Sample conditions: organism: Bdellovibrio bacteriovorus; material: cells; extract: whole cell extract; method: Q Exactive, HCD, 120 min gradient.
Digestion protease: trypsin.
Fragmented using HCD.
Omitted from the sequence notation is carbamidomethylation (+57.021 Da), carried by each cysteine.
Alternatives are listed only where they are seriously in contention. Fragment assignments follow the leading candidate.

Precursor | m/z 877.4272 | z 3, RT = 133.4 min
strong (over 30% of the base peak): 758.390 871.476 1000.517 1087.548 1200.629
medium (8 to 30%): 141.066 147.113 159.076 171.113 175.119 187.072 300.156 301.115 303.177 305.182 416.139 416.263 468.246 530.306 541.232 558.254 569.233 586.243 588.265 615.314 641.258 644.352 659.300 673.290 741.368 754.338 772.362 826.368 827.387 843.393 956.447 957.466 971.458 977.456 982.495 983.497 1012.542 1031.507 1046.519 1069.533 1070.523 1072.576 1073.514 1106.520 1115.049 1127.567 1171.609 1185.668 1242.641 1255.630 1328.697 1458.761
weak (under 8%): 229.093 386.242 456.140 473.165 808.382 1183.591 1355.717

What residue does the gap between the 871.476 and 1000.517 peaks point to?
Taking the difference yields 129.041, in agreement with glutamate (E), residue mass 129.043.

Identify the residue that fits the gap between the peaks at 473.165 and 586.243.
The interval measures 113.078 and matches leucine or isoleucine (L/I), residue mass 113.084.

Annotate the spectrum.
y1 = 175.12 | y2 = 303.18 | y3 = 416.26 | y4 = 530.31 | y5 = 644.35 | y6 = 758.39 | y7 = 871.48 | y8 = 1000.52 | y9 = 1087.55 | y10 = 1200.63 | y12 = 1328.70 | b2 = 187.07 | b3 = 301.12 | b4 = 416.14 | b5 = 473.17 | b6 = 586.24 | b7 = 673.29 | b8 = 772.36 | b9 = 843.39 | b10 = 971.46 | y6-NH3 = 741.37 | y8-H2O = 982.50 | y8-NH3 = 983.50 | y9-H2O = 1069.53 | y9-NH3 = 1070.52 | y10-NH3 = 1183.59 | b5-NH3 = 456.14 | b8-H2O = 754.34 | b9-NH3 = 826.37 | a2 = 159.08 | a6 = 558.25 | GI internal = 171.11 | NN internal = 229.09

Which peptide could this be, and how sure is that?
N[Deamidated]ANDGISVAQTTEGALSEINNNLQR [probable] / NAN[Deamidated]DGISVAQTTEGALSEINNNLQR [unlikely]
Too few site-determining ions to place the modification firmly.

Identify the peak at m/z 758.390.
For m/z 758.390, the assignment is y6: the last 6 residues (NNNLQR), charge 1+.

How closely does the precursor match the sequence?
Calculated m/z: 877.4266; error: +0.7 ppm.